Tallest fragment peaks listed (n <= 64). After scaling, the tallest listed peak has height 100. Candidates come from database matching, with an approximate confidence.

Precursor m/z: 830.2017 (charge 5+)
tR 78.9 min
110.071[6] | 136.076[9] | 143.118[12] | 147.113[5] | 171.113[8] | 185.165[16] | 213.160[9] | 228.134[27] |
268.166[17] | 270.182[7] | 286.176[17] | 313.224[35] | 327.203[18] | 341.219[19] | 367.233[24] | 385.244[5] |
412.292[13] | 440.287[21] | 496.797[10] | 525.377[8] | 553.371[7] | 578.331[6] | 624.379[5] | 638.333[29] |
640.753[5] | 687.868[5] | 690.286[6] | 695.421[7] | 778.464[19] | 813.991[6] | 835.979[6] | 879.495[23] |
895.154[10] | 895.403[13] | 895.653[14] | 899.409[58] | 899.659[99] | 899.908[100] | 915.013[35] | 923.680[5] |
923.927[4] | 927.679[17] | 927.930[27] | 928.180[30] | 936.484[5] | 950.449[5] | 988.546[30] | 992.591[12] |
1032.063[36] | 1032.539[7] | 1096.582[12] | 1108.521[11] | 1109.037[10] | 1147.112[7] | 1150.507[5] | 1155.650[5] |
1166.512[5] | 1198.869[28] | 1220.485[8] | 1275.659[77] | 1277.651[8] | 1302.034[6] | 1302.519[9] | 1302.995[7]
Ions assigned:
  147.113 y1 +K
  624.379 y5
  695.421 y6 +A
  992.591 y9 +PSI
  496.797 y9++
  1155.650 y10 +Y
  578.331 y10++
  1108.521 y18++
  1166.512 y29+++
  1198.869 y30+++ +P
  171.113 b2 +LG
  228.134 b3 +G
  341.219 b4 +I
  440.287 b5 +V
  553.371 b6 +L
  879.495 b9 +PND
  143.118 a2
  313.224 a4
  412.292 a5
  525.377 a6
  270.182 int. GIV
  327.203 int. GGIV
  110.071 Imm-H
  136.076 Imm-Y
Top candidate: LGGIVLPNDGQC(cam)HLENN(deam)VYTMSHYYDYPSIAHLVQK [long shot, 35%]; or LGGIVLPNDGQC(cam)HLEN(deam)NVYTMSHYYDYPSIAHLVQK [long shot, 35%]; or LGGIVLPNDGQC(cam)HLENNVYTMSHYYDYPSIAHLVQK via the M+1 peak [long shot, 10%]; or other [long shot, 20%]
Observed mass: 4145.972 Da

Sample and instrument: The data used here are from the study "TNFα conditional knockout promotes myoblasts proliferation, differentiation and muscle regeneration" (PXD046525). The sample was prepared from Mus musculus. Conditions of this sample: material: primary myoblasts; genotype: floxed control (Tnf flox); time: 2 days differentiation; extract: cytoplasmic protein fraction. The protein sample was treated with trypsin for digestion. Mass spectrometer Orbitrap Exploris 480, fragmentation HCD.